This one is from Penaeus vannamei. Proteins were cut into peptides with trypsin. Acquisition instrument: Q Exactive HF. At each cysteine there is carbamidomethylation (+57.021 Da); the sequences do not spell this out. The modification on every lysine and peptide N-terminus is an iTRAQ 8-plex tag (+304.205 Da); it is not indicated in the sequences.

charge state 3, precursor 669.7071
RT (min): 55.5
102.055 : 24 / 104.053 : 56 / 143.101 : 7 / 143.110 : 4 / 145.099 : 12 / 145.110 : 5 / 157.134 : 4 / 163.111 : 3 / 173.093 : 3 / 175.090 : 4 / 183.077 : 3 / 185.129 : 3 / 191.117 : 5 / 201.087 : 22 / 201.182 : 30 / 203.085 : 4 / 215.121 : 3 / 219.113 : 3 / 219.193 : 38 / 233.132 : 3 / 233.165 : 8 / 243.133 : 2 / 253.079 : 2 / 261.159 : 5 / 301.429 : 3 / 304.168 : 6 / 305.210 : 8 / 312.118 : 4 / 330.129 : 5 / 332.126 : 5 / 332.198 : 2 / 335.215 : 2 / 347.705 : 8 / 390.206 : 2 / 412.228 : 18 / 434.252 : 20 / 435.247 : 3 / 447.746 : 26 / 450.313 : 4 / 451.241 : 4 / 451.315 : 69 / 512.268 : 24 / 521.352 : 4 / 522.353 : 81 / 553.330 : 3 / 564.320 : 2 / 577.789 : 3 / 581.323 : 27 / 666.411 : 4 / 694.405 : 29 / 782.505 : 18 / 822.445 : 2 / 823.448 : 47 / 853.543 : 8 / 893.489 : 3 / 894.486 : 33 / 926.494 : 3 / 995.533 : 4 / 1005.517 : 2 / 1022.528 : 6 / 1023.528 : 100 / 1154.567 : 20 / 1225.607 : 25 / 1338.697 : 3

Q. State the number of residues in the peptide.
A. 12 residues.

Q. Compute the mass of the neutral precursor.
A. 2006.099 Da = 3 × (m/z − 1.00728).

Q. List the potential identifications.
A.
1) EFIEAEMALFAK - confident

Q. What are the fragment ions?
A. 451.32 = y1, 522.35 = y2, 335.22 = y3++, 782.51 = y4, 853.54 = y5, 434.25 = b1, 581.32 = b2, 694.41 = b3, 823.45 = b4, 894.49 = b5, 1023.53 = b6, 1154.57 = b7, 1225.61 = b8, 1338.70 = b9, 1005.52 = b6-H2O, 553.33 = a2, 666.41 = a3, 995.53 = a6, 157.13 = internal AL-CO, 173.09 = internal EA-CO, 175.09 = internal MA-CO, 183.08 = internal EA-H2O, 185.13 = internal AL, 191.12 = internal FA-CO, 201.09 = internal EA, 203.09 = internal MA, 219.11 = internal FA, 233.17 = internal FI-CO, 243.13 = internal IE, 261.16 = internal FI, 312.12 = internal EAE-H2O, 330.13 = internal EAE, 332.13 = internal AEM, 332.20 = internal ALF, 102.06 = immonium E, 104.05 = immonium M, 305.21 = whole tag

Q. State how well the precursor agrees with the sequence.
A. Calculated m/z: 669.7075; error: -0.7 ppm.